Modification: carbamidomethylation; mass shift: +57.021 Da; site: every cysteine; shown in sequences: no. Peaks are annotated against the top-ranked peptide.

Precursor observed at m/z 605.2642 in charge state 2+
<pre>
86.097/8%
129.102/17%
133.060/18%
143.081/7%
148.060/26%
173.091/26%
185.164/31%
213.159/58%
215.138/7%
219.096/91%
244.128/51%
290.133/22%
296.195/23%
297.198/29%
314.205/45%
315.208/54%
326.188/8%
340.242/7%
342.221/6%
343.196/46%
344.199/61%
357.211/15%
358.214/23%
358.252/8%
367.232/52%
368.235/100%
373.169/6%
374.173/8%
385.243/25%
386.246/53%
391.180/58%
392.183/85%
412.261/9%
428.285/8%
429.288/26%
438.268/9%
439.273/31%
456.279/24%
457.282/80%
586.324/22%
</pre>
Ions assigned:
ion	m/z
y1	133.060
Ranking:
- KMPVTTGDCSN 55%

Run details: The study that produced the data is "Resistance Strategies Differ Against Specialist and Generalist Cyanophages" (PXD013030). Experimental condition: organism: Synechococcus; treatment: cyanophage infection. Proteins were subjected to digestion with trypsin. Fragment spectra were generated by HCD and measured on Q Exactive.